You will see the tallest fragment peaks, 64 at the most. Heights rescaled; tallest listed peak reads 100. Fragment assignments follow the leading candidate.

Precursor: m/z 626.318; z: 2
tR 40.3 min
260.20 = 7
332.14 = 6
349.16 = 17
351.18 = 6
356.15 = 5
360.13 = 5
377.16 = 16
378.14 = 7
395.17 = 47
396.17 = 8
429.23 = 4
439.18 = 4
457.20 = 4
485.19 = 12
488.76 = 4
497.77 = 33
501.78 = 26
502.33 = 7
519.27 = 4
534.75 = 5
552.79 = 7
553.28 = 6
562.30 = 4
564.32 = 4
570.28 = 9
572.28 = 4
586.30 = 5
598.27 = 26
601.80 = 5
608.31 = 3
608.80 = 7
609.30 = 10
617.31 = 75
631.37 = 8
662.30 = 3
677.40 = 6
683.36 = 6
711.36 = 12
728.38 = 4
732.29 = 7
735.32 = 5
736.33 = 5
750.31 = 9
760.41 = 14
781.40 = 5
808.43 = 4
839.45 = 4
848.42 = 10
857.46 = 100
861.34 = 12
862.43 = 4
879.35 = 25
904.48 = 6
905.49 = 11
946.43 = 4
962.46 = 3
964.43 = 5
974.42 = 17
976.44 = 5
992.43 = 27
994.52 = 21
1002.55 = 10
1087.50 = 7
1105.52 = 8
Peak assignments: 260.20 = y2 +IK | 502.33 = y4 +EL | 631.37 = y5 +E | 760.41 = y6 +E | 857.46 = y7 +P | 429.23 = y7^2 | 994.52 = y8 +H | 497.77 = y8^2 | 395.17 = b3 +EQH | 750.31 = b6 +PEE | 879.35 = b7 +E | 992.43 = b8 +L | 1105.52 = b9 +I | 839.45 = y7-H2O | 488.76 = y8-H2O^2 | 552.79 = y9-H2O^2 | 553.28 = y9-NH3^2 | 377.16 = b3-H2O | 378.14 = b3-NH3 | 732.29 = b6-H2O | 861.34 = b7-H2O | 974.42 = b8-H2O | 1087.50 = b9-H2O | 617.31 = parent-H2O^2 | 356.15 = internal PEE | 485.19 = internal PEEE | 598.27 = internal PEEEL | 711.36 = internal PEEELI
Best match: EQHPEEELIK (99%)
Mods: none
Calculated monoisotopic mass: 1250.6143 Da
Protein match: Spectrin alpha chain, non-erythrocytic 1 (SPTAN1, Q13813)
Location: 218-227
Protein's organism: Homo sapiens
Precursor neutral mass: 1250.621 Da
Residues the ladder does not order: E1-Q2

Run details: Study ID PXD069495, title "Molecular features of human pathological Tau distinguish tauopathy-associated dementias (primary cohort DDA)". Source species: Homo sapiens. Protein digestion was performed with trypsin. Run on timsTOF Pro.